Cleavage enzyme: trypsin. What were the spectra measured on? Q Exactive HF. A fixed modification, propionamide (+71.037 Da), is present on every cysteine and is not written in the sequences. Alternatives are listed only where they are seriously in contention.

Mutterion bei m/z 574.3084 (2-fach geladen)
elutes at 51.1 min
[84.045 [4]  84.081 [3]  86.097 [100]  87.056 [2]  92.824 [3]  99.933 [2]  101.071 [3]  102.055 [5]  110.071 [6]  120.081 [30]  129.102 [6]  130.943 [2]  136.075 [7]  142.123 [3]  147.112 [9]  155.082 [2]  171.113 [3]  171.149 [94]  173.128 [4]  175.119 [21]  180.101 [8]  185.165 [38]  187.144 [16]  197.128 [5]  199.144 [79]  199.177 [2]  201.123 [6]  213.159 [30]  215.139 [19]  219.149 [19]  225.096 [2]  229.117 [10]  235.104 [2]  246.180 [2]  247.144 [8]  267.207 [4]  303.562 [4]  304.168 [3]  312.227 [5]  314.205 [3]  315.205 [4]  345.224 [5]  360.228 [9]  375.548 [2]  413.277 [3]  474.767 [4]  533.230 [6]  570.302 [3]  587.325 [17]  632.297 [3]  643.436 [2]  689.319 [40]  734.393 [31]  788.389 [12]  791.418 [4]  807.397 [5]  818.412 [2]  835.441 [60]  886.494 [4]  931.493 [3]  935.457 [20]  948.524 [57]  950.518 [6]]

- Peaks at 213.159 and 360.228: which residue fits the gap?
  Observed difference: 147.069. Matching residue: phenylalanine (F). Residue mass: 147.068.

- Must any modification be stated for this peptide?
  The answer is no.

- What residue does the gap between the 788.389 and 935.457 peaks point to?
  That is a gap of 147.068, so it matches phenylalanine (F) (residue mass 147.068).

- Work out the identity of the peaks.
  y1 +R	175.119
y4 +NED	533.230
y5 +V	632.297
y6 +G	689.319
y7 +V	788.389
y8 +F	935.457
b2 +LV	213.159
b3 +F	360.228
a2	185.165
int. FVG	304.168
imm(E-H2O)	84.045
imm(L/I)	86.097
imm(N)	87.056
imm(E)	102.055
imm(F)	120.081

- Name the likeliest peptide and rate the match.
    LVFVGVNEDR (confident)

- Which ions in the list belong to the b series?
  b2 and b3.

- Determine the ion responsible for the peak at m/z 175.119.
  Ion: y1. m/z: 175.119. Corresponds to the last residue (R), charge 1+.

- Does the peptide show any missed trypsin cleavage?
  No.